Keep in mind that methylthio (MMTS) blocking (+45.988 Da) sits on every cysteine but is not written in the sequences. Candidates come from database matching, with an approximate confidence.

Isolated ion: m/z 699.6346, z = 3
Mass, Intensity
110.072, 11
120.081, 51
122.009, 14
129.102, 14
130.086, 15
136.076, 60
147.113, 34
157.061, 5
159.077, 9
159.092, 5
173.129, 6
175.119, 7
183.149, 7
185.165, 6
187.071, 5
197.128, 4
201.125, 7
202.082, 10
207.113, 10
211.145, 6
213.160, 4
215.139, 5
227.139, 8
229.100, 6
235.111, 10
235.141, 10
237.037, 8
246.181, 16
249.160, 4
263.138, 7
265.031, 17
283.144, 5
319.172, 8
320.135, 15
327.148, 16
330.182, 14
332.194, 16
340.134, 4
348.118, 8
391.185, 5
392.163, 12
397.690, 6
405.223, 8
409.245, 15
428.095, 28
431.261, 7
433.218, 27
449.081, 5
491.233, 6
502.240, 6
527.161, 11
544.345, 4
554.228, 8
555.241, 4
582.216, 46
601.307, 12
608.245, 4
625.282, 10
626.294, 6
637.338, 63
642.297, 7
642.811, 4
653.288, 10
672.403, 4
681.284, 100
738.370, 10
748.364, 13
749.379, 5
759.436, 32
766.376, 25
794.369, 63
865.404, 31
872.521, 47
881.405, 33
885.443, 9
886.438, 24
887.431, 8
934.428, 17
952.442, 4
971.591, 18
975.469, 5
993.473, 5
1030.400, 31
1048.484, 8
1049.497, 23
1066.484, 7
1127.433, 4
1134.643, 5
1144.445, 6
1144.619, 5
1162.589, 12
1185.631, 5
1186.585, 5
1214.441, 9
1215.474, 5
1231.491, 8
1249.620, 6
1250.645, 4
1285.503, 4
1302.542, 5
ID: [Gln->pyro-Glu]-QAHLCVLASDCDEPMYVK, probability 90%
Modifications: cyclisation to pyroglutamate on the N-terminus; Calculated monoisotopic mass: 2095.8545 Da; Taxon: Rattus norvegicus; Neutral mass: 2095.882 Da
Labelled peaks:
110.072,Imm-H
129.102,y1-H2O+
130.086,y1-NH3+
136.076,Imm-Y
147.113,y1+
159.077,internal-AS
185.165,internal-VL-CO
213.160,internal-VL
229.100,internal-PM
246.181,y2+
263.138,internal-YV
319.172,y5++
320.135,b3+
392.163,internal-PMY
397.690,b7++
405.223,a4+
409.245,y3+
433.218,b4+
491.233,internal-PMYV
582.216,b5+
637.338,y5+
653.288,a6+
681.284,b6+
748.364,y6-H2O+
766.376,y6+
794.369,b7+
865.404,b8+
881.405,y7+
934.428,b9-H2O+
952.442,b9+
1030.400,y8+
1214.441,y10-H2O+
Likely co-fragmented peptide: DCYVLSQLVGQK (2+, m/z 699.84): b2+ 265.031, y3+ 332.194, b3+ 428.095, y4+ 431.261, b4+ 527.161, y5+ 544.345, y6+ 672.403, y7+ 759.436, y8+ 872.521, y9+ 971.591

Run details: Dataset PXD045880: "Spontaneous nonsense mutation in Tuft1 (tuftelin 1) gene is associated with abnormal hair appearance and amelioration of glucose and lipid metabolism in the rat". The biological material was derived from Rattus norvegicus. The sample: strain: BXH6 recombinant inbred; material: liver; genotype: Tuft1 nonsense mutant. The proteins underwent trypsin digestion. The instrument was Orbitrap Exploris 480, and the fragmentation method was HCD.